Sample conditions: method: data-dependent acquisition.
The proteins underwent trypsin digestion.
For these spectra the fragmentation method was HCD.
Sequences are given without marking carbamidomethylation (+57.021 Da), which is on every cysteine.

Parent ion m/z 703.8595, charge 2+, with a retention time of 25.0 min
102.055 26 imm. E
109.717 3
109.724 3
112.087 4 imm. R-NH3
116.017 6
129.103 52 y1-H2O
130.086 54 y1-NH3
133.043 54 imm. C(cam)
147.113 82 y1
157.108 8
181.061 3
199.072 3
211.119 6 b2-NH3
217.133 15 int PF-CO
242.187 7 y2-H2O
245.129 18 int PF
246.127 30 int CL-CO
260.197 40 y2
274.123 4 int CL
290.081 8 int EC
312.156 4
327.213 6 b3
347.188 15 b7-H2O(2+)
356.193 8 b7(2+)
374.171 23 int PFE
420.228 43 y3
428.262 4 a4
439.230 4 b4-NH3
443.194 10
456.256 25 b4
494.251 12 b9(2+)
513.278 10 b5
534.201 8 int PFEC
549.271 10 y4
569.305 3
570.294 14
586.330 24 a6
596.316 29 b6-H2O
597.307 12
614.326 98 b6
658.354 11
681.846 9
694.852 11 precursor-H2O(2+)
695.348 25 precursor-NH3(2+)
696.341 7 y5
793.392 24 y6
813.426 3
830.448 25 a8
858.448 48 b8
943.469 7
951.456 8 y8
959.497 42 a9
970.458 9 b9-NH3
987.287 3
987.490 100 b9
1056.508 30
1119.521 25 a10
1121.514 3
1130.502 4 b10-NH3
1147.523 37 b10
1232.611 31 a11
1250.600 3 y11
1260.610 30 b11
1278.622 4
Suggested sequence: RAVEGTPFECLK - 0.99
Calculated monoisotopic mass: 1405.7024 Da | Bond coverage: 10 of 11 | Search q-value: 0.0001 | Neutral mass: 1405.704 Da | Residues whose order the peaks leave open: A2-V3